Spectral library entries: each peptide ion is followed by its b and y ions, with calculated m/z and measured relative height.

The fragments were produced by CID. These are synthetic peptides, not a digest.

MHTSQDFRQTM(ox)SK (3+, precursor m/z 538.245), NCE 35
m/z 185.5808, Int. 1 = b3^2
m/z 191.0938, Int. 1 = y3^2
m/z 229.0968, Int. 1 = b4^2
m/z 234.1448, Int. 1 = y2
m/z 241.6176, Int. 1 = y4^2
m/z 269.1067, Int. 13 = b2
m/z 293.1261, Int. 1 = b5^2
m/z 305.6469, Int. 1 = y5^2
m/z 350.6396, Int. 1 = b6^2
m/z 370.1544, Int. 1 = b3
m/z 381.1802, Int. 1 = y3
m/z 383.6974, Int. 1 = y6^2
m/z 457.1864, Int. 1 = b4
m/z 457.2317, Int. 100 = y7^2
m/z 482.2279, Int. 1 = y4
m/z 502.2244, Int. 1 = b8^2
m/z 514.7451, Int. 1 = y8^2
m/z 566.2537, Int. 1 = b9^2
m/z 585.2449, Int. 1 = b5
m/z 610.2865, Int. 1 = y5
m/z 622.2904, Int. 6 = y10^2
m/z 672.8143, Int. 31 = y11^2
m/z 690.2952, Int. 1 = b11^2
m/z 700.2719, Int. 18 = b6
m/z 733.8112, Int. 1 = b12^2
m/z 741.3437, Int. 9 = y12^2
m/z 766.3876, Int. 1 = y6
m/z 847.3403, Int. 1 = b7
m/z 913.4560, Int. 1 = y7
m/z 1003.4414, Int. 1 = b8
m/z 1028.4829, Int. 1 = y8
m/z 1131.5000, Int. 1 = b9
m/z 1156.5415, Int. 1 = y9
m/z 1243.5736, Int. 1 = y10

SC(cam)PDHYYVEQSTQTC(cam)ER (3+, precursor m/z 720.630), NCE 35
m/z 232.5997, Int. 1 = y3^2
m/z 248.0699, Int. 13 = b2
m/z 283.1236, Int. 5 = y4^2
m/z 299.1079, Int. 2 = b5^2
m/z 304.1616, Int. 11 = y2
m/z 345.1227, Int. 4 = b3
m/z 347.1529, Int. 7 = y5^2
m/z 397.6767, Int. 26 = y6^2
m/z 441.1927, Int. 7 = y7^2
m/z 460.1497, Int. 5 = b4
m/z 462.1713, Int. 4 = b7^2
m/z 464.1922, Int. 35 = y3
m/z 505.2220, Int. 23 = y8^2
m/z 511.7055, Int. 13 = b8^2
m/z 565.2399, Int. 87 = y4
m/z 569.7433, Int. 15 = y9^2
m/z 576.2267, Int. 42 = b9^2
m/z 597.2086, Int. 11 = b5
m/z 619.2775, Int. 10 = y10^2
m/z 640.2560, Int. 95 = b10^2
m/z 683.7720, Int. 100 = b11^2
m/z 693.2985, Int. 78 = y5
m/z 700.8091, Int. 6 = y11^2
m/z 734.2959, Int. 15 = b12^2
m/z 760.2719, Int. 4 = b6
m/z 782.3408, Int. 3 = y12^2
m/z 794.3461, Int. 49 = y6
m/z 798.3252, Int. 66 = b13^2
m/z 848.8490, Int. 44 = b14^2
m/z 881.3782, Int. 51 = y7
m/z 908.3838, Int. 6 = y14^2
m/z 923.3352, Int. 17 = b7
m/z 928.8644, Int. 8 = b15^2
m/z 956.9102, Int. 82 = y15^2
m/z 1009.4367, Int. 20 = y8
m/z 1022.4036, Int. 36 = b8
m/z 1036.9254, Int. 1 = y16^2
m/z 1138.4794, Int. 9 = y9
m/z 1151.4463, Int. 22 = b9
m/z 1279.5048, Int. 11 = b10
m/z 1366.5369, Int. 7 = b11

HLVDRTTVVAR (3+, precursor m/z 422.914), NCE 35
m/z 123.5817, Int. 1 = y2^2
m/z 126.0788, Int. 1 = b2^2
m/z 173.1159, Int. 1 = y3^2
m/z 175.1190, Int. 3 = y1
m/z 233.1264, Int. 1 = b4^2
m/z 246.1561, Int. 1 = y2
m/z 251.1503, Int. 24 = b2
m/z 273.1739, Int. 1 = y5^2
m/z 311.1770, Int. 3 = b5^2
m/z 345.2245, Int. 3 = y3
m/z 350.2187, Int. 1 = b3
m/z 361.7008, Int. 1 = b6^2
m/z 401.7483, Int. 30 = y7^2
m/z 412.2247, Int. 3 = b7^2
m/z 444.2929, Int. 3 = y4
m/z 459.2618, Int. 6 = y8^2
m/z 461.7589, Int. 3 = b8^2
m/z 465.2456, Int. 3 = b4
m/z 508.7960, Int. 98 = y9^2
m/z 511.2931, Int. 3 = b9^2
m/z 545.3406, Int. 2 = y5
m/z 546.8116, Int. 4 = b10^2
m/z 565.3380, Int. 100 = y10^2
m/z 621.3467, Int. 1 = b5
m/z 646.3882, Int. 3 = y6
m/z 722.3944, Int. 1 = b6
m/z 823.4421, Int. 1 = b7
m/z 922.5105, Int. 1 = b8
m/z 1021.5789, Int. 1 = b9

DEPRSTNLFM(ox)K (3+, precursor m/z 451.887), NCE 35
m/z 147.1128, Int. 1 = y1
m/z 221.1120, Int. 1 = y3^2
m/z 245.0768, Int. 15 = b2
m/z 277.6540, Int. 1 = y4^2
m/z 293.1350, Int. 1 = b5^2
m/z 294.1482, Int. 1 = y2
m/z 334.6754, Int. 1 = y5^2
m/z 342.1296, Int. 1 = b3
m/z 343.6588, Int. 1 = b6^2
m/z 385.1993, Int. 1 = y6^2
m/z 400.6803, Int. 1 = b7^2
m/z 428.7153, Int. 1 = y7^2
m/z 441.2166, Int. 5 = y3
m/z 457.2223, Int. 1 = b8^2
m/z 498.2307, Int. 1 = b4
m/z 506.7658, Int. 1 = y8^2
m/z 530.7565, Int. 2 = b9^2
m/z 554.3007, Int. 3 = y4
m/z 555.2922, Int. 100 = y9^2
m/z 585.2627, Int. 1 = b5
m/z 604.2742, Int. 1 = b10^2
m/z 619.8135, Int. 1 = y10^2
m/z 668.3436, Int. 2 = y5
m/z 686.3104, Int. 1 = b6
m/z 769.3913, Int. 1 = y6
m/z 800.3533, Int. 1 = b7
m/z 913.4374, Int. 1 = b8
m/z 1012.5244, Int. 1 = y8
m/z 1060.5059, Int. 1 = b9
m/z 1109.5771, Int. 1 = y9

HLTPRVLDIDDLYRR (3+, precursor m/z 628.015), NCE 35
m/z 175.1190, Int. 1 = y1
m/z 225.1290, Int. 1 = b4^2
m/z 247.6453, Int. 1 = y3^2
m/z 251.1503, Int. 9 = b2
m/z 303.1795, Int. 1 = b5^2
m/z 304.1874, Int. 28 = y4^2
m/z 331.2201, Int. 1 = y2
m/z 352.1979, Int. 3 = b3
m/z 352.7137, Int. 3 = b6^2
m/z 361.7008, Int. 43 = y5^2
m/z 409.2558, Int. 1 = b7^2
m/z 419.2143, Int. 2 = y6^2
m/z 449.2507, Int. 1 = b4
m/z 466.7693, Int. 19 = b8^2
m/z 475.7563, Int. 100 = y7^2
m/z 494.2834, Int. 2 = y3
m/z 523.3113, Int. 1 = b9^2
m/z 533.2698, Int. 1 = y8^2
m/z 580.8248, Int. 5 = b10^2
m/z 589.8118, Int. 2 = y9^2
m/z 605.3518, Int. 2 = b5
m/z 607.3674, Int. 29 = y4
m/z 638.3383, Int. 5 = b11^2
m/z 639.3461, Int. 2 = y10^2
m/z 694.8802, Int. 2 = b12^2
m/z 704.4202, Int. 3 = b6
m/z 717.3966, Int. 1 = y11^2
m/z 722.3944, Int. 7 = y5
m/z 765.9230, Int. 5 = y12^2
m/z 776.4119, Int. 4 = b13^2
m/z 816.4468, Int. 17 = y13^2
m/z 817.5043, Int. 3 = b7
m/z 837.4213, Int. 1 = y6
m/z 854.4625, Int. 31 = b14^2
m/z 872.9888, Int. 8 = y14^2
m/z 932.5312, Int. 51 = b8
m/z 950.5054, Int. 2 = y7
m/z 1045.6152, Int. 1 = b9
m/z 1065.5323, Int. 1 = y8
m/z 1160.6422, Int. 13 = b10
m/z 1178.6165, Int. 1 = y9
m/z 1275.6692, Int. 7 = b11
m/z 1277.6848, Int. 1 = y10
m/z 1388.7533, Int. 1 = b12
m/z 1530.8387, Int. 1 = y12
m/z 1551.8165, Int. 1 = b13

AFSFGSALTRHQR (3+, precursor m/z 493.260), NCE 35
m/z 152.0924, Int. 1 = y2^2
m/z 175.1190, Int. 1 = y1
m/z 219.1128, Int. 14 = b2
m/z 298.6724, Int. 1 = y4^2
m/z 303.1775, Int. 1 = y2
m/z 306.1448, Int. 4 = b3
m/z 349.1963, Int. 1 = y5^2
m/z 405.7383, Int. 1 = y6^2
m/z 440.2365, Int. 3 = y3
m/z 441.2568, Int. 3 = y7^2
m/z 453.2133, Int. 1 = b4
m/z 484.7729, Int. 16 = y8^2
m/z 510.2347, Int. 1 = b5
m/z 513.2836, Int. 22 = y9^2
m/z 519.7720, Int. 1 = b10^2
m/z 586.8178, Int. 31 = y10^2
m/z 588.3015, Int. 5 = b11^2
m/z 596.3375, Int. 1 = y4
m/z 597.2667, Int. 1 = b6
m/z 630.3338, Int. 100 = y11^2
m/z 652.3307, Int. 1 = b12^2
m/z 668.3038, Int. 1 = b7
m/z 697.3853, Int. 1 = y5
m/z 703.8680, Int. 4 = y12^2
m/z 781.3879, Int. 1 = b8
m/z 810.4693, Int. 1 = y6
m/z 881.5064, Int. 1 = y7
m/z 882.4356, Int. 1 = b9
m/z 1038.5367, Int. 1 = b10

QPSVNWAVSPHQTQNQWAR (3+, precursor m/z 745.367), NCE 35
m/z 226.1186, Int. 1 = b2
m/z 246.1561, Int. 1 = y2
m/z 313.1506, Int. 1 = b3
m/z 412.2191, Int. 1 = b4
m/z 432.2354, Int. 3 = y3
m/z 452.2252, Int. 1 = y7^2
m/z 516.2545, Int. 3 = y8^2
m/z 526.2620, Int. 1 = b5
m/z 560.2939, Int. 3 = y4
m/z 584.7839, Int. 29 = y9^2
m/z 602.2989, Int. 5 = b11^2
m/z 633.3104, Int. 19 = y10^2
m/z 666.3282, Int. 3 = b12^2
m/z 674.3369, Int. 5 = y5
m/z 676.8264, Int. 100 = y11^2
m/z 712.3413, Int. 1 = b6
m/z 726.3605, Int. 28 = y12^2
m/z 761.8791, Int. 58 = y13^2
m/z 780.8813, Int. 1 = b14^2
m/z 802.3954, Int. 4 = y6
m/z 837.9028, Int. 1 = b15^2
m/z 854.9188, Int. 36 = y14^2
m/z 882.4468, Int. 1 = b8
m/z 903.4431, Int. 13 = y7
m/z 911.9402, Int. 49 = y15^2
m/z 961.4744, Int. 1 = y16^2
m/z 969.4789, Int. 1 = b9
m/z 994.9717, Int. 2 = b17^2
m/z 1004.9905, Int. 28 = y17^2
m/z 1030.4902, Int. 1 = b18^2
m/z 1031.5017, Int. 9 = y8
m/z 1053.5168, Int. 1 = y18^2
m/z 1066.5316, Int. 1 = b10
m/z 1168.5607, Int. 1 = y9
m/z 1203.5906, Int. 1 = b11
m/z 1265.6134, Int. 2 = y10
m/z 1331.6492, Int. 1 = b12
m/z 1352.6454, Int. 1 = y11
m/z 1451.7139, Int. 1 = y12
m/z 1522.7510, Int. 1 = y13
m/z 1560.7554, Int. 1 = b14
m/z 1674.7983, Int. 1 = b15